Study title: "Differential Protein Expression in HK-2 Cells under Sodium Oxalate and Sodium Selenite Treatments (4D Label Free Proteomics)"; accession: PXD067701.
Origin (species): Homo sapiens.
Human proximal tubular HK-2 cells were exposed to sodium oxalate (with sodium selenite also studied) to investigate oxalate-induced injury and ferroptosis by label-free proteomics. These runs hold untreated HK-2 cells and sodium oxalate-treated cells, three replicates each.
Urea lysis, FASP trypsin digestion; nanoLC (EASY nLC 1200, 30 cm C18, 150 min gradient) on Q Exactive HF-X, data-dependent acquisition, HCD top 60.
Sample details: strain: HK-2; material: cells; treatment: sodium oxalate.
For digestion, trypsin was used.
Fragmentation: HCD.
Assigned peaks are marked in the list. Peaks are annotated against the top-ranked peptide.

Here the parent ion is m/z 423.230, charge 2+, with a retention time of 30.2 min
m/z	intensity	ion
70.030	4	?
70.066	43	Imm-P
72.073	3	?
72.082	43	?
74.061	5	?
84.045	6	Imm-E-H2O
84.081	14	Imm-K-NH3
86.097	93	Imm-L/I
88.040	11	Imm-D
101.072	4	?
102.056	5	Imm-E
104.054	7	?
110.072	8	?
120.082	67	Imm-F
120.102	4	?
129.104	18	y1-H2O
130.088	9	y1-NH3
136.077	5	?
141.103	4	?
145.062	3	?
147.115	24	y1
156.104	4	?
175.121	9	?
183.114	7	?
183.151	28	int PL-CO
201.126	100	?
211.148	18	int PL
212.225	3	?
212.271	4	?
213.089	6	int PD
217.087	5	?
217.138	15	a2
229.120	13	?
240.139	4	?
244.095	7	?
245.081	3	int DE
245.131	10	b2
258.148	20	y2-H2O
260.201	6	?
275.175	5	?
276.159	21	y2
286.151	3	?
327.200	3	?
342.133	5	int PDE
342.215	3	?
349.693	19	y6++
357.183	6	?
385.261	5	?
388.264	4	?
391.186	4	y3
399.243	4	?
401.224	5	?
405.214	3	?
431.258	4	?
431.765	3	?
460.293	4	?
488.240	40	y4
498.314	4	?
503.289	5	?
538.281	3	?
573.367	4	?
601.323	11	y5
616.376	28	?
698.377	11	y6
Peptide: FPLPDEK
Confidence: secure, 99%
Not ruled out: none
Modified residues: none
Elemental formula: C40H60N8O12
Calculated monoisotopic mass: 844.4331 Da
Cleavages seen: 6 of 6
From protein: 26S proteasome regulatory subunit 4 (PSMC1, P62191)
Organism: Homo sapiens
Measured neutral mass: 844.445 Da
Order not shown by the fragments: none